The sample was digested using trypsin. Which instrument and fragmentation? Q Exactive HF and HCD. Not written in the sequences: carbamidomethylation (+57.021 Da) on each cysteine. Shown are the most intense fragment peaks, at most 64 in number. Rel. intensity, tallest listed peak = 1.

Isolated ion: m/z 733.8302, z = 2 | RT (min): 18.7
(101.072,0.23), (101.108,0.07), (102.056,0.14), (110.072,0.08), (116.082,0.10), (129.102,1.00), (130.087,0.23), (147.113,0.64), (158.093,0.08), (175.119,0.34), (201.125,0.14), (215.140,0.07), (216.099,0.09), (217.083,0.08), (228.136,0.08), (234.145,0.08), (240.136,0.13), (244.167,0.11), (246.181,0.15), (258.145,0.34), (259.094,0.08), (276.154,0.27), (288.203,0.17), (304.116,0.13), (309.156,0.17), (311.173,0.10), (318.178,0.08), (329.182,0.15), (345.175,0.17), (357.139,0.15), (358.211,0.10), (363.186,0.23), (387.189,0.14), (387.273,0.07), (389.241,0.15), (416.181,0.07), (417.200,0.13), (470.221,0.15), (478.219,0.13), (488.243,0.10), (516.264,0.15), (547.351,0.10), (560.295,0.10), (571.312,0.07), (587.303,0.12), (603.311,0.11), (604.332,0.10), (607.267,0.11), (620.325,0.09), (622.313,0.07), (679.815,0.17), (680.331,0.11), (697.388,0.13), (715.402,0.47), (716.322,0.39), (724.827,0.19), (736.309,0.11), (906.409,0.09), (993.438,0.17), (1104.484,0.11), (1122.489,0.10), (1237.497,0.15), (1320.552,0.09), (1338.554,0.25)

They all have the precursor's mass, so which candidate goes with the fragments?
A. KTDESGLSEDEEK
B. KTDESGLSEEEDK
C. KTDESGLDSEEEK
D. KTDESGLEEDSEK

D = KTDESGLEEDSEK.

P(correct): 99%
Fragment matches:
* 101.11 = a1
* 102.06 = imm E
* 129.10 = y1-H2O
* 130.09 = y1-NH3
* 147.11 = y1
* 258.15 = y2-H2O
* 276.15 = y2
* 345.18 = b3
* 363.19 = y3
* 387.19 = int(ESGL)
* 478.22 = y4
* 607.27 = y5
* 724.83 = prec-H2O++
* 736.31 = y6
* 906.41 = y8
* 993.44 = y9
* 1104.48 = b10
* 1122.49 = y10
* 1237.50 = y11
* 1320.55 = b12
* 1338.55 = y12